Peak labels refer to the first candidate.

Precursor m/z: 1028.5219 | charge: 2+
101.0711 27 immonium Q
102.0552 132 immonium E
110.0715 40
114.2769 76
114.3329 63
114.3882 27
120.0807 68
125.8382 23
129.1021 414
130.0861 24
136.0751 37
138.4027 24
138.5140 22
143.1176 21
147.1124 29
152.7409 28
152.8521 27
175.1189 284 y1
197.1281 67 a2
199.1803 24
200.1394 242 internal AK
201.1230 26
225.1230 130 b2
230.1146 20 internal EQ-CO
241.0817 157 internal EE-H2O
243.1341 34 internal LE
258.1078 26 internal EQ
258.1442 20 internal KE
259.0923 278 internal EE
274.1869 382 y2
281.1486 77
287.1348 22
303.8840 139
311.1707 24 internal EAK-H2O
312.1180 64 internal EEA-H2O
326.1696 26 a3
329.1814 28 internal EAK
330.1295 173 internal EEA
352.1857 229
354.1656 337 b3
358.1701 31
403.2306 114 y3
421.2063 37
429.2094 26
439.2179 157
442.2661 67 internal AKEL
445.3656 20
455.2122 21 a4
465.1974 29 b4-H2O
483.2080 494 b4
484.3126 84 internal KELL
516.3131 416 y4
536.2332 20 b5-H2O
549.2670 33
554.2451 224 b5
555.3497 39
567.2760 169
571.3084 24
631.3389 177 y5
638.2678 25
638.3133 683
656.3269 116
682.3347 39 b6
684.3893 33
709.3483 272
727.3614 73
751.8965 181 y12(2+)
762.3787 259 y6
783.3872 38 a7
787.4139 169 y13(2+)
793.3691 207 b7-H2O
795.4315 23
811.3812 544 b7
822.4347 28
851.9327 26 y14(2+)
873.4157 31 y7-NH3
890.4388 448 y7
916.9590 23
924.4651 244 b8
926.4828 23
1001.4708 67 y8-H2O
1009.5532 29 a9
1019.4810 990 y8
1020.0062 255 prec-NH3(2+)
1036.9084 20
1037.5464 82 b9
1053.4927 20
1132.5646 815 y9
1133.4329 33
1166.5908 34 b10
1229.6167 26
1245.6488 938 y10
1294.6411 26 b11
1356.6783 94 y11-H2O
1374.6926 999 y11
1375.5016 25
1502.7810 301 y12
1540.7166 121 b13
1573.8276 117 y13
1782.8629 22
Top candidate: [-17.0265]-QLEEAKELLEQMDLEVR [firm]
Modified residues: cyclisation to pyroglutamate on the N-terminus | Mass error: +4.8 ppm | Protein match: Vesicle transport through interaction with t-SNAREs homolog 1A (VTI1A, Q96AJ9) | Position in protein: 44-60 | Precursor neutral mass: 2055.029 Da | Residues the ladder does not order: Q1-L2

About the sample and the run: The sample is from Homo sapiens. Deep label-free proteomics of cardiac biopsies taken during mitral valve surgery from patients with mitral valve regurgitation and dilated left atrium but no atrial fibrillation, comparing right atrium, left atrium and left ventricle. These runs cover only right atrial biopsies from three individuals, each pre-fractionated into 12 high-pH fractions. Recorded for this sample: material: right atrium biopsy; clinical group: mitral valve regurgitation; fraction: 10. Digestion was done with trypsin. MS/MS on Q Exactive, fragmentation by HCD.